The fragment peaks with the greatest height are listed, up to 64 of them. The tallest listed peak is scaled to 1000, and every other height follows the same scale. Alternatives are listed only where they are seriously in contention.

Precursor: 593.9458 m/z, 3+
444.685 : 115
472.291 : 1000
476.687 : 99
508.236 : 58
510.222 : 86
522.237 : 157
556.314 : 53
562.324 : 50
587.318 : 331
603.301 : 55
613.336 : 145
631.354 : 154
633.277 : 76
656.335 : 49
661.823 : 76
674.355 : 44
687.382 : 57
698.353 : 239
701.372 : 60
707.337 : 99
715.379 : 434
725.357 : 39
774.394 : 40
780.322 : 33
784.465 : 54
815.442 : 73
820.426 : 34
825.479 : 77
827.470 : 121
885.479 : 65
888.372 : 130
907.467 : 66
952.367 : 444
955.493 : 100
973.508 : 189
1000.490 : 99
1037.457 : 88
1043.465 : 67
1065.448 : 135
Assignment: FGHYQM[Oxidation]DGLQDPLSR
Estimated confidence: 99%
PTMs: oxidation on M6; Molecular formula: C77H114N22O25S; Calculated mass: 1778.8046 Da; Precursor mass error: +6.1 ppm; Backbone bonds with an ion: 7 of 14; Observed mass: 1778.816 Da; Residues whose order the peaks leave open: F1-Q5, P12-R15
Fragment matches: 472.291 = y4+; 587.318 = y5+; 715.379 = y6+; 885.479 = y8+; 1000.490 = y9+; 633.277 = b5+; 780.322 = b6+; 952.367 = b8+; 476.687 = b8++; 1065.448 = b9+; 698.353 = y6-NH3+; 888.372 = b8-CH4SO+; 1037.457 = a9+

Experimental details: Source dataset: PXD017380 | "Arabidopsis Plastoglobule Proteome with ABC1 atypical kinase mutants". The biological source of the sample is Arabidopsis thaliana. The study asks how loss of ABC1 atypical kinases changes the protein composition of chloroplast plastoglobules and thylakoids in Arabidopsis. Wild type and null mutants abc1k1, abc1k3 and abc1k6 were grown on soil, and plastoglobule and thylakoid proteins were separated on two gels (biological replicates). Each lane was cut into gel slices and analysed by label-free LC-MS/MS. Conditions of this sample: strain: Col-0; time: 2.5 weeks growth; medium: soil, 16 hour photoperiod. Digestion: trypsin. Spectrometer: Q Exactive.